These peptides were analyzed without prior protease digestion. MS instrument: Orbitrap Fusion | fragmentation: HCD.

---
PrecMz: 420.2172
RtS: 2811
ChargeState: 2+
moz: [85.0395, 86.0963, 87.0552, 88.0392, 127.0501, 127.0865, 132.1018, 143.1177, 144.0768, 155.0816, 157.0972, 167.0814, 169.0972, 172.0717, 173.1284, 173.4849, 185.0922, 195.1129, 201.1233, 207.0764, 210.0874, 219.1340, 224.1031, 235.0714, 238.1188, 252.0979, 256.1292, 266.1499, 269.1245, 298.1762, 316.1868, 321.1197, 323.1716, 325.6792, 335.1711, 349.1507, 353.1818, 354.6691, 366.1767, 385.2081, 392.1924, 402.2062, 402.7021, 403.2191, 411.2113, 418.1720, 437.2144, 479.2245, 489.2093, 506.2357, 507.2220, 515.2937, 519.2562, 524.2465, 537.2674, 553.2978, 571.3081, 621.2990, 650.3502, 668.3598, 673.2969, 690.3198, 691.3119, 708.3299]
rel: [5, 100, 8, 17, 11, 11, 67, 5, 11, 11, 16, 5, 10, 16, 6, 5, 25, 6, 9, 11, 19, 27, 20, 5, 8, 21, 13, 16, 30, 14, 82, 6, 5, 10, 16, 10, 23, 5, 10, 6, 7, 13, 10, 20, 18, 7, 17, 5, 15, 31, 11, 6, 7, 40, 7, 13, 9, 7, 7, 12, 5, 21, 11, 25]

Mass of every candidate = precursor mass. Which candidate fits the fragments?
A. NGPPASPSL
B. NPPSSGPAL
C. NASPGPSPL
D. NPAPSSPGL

NGPPASPSL, candidate A. b and y ions matched in the spectrum: 13 for A, 2 for B, 4 for C and 2 for D.

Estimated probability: 99%
Assignments:
y(1)	132.1018
y(2)	219.1340
y(3)	316.1868
y(4)	403.2191
y(6)	571.3081
y(7)	668.3598
b(2)	172.0717
b(3)	269.1245
b(4)	366.1767
b(5)	437.2144
b(6)	524.2465
b(7)	621.2990
b(8)	708.3299
y(2)-18	201.1233
y(3)-18	298.1762
y(4)-18	385.2081
y(6)-18	553.2978
y(7)-18	650.3502
b(3)-17	252.0979
b(4)-17	349.1507
b(6)-18	506.2357
b(6)-17	507.2220
b(8)-18	690.3198
a(1)	87.0552
a(2)	144.0768
precursor-18^2+	411.2113
internal GP-28	127.0865
internal GP	155.0816
internal SP-28	157.0972
internal SP-18	167.0814
internal PA	169.0972
internal SP	185.0922
internal PP	195.1129
internal PAS-18	238.1188
internal PAS	256.1292
internal PPA	266.1499
internal GPPA	323.1716
internal PPAS	353.1818
internal PPASPS	537.2674
immonium L/I	86.0963